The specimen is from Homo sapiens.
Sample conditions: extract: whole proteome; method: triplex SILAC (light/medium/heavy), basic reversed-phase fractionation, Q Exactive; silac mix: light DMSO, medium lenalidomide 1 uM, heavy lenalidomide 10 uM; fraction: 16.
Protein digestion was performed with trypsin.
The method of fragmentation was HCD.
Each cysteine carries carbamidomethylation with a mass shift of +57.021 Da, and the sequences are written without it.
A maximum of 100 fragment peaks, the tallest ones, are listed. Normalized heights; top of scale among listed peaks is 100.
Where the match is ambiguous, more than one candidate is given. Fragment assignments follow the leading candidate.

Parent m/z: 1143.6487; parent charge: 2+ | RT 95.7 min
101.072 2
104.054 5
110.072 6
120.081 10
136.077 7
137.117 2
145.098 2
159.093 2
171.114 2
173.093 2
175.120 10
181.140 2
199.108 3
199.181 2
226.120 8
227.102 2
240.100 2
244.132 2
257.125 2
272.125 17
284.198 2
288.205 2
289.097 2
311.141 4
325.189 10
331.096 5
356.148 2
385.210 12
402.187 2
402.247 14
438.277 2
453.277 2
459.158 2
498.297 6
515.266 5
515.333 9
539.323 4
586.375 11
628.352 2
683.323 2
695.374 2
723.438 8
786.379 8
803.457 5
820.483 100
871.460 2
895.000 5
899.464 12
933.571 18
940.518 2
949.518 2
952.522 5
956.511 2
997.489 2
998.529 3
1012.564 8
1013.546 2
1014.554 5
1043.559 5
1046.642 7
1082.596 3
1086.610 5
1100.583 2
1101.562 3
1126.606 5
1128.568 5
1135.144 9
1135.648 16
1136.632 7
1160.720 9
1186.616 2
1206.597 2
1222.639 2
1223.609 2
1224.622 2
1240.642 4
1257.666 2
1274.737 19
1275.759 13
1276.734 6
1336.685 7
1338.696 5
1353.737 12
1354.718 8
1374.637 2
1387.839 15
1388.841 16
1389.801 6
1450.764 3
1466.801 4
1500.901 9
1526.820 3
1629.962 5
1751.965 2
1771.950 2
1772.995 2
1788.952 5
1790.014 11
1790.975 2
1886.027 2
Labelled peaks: 175.120 y_1 +R, 288.205 y_2 +L, 402.247 y_3 +N, 515.333 y_4 +I, 586.375 y_5 +A, 723.438 y_6 +H, 820.483 y_7 +P, 933.571 y_8 +L, 1046.642 y_9 +L, 1274.737 y_11 +NN, 1387.839 y_12 +L, 1500.901 y_13 +L, 895.000 y_15^2+ +CQ, 272.125 b_3 +DGV, 385.210 b_4 +L, 498.297 b_5 +L, 786.379 b_7 +CQ, 899.464 b_8 +L, 1012.564 b_9 +L, 1126.606 b_10 +N, 1240.642 b_11 +N, 1353.737 b_12 +L, 1466.801 b_13 +L, 1771.950 b_16 +PHA, 803.457 y_7-NH3, 1222.639 b_11-H2O, 1223.609 b_11-NH3, 1336.685 b_12-NH3, 244.132 a_3, 1135.144 precursor-NH3^2+, 289.097 internal CQ, 515.266 internal LLCQ, 101.072 imm. Q, 110.072 imm. H, 1135.648 precursor-NH3^2+ 13C, 1224.622 b_11-NH3 13C, 1388.841 y_12 13C
Hits: {"DGVLLCQLLNNLLPHAINLR": "99%"}
Precursor mass error: +6.6 ppm | Share of listed intensity explained: 62% | Bond coverage: 16 of 19 | From protein: Proto-oncogene vav (VAV1, P15498) | Location: 39-58 | Taxon: Homo sapiens | Observed mass: 2285.283 Da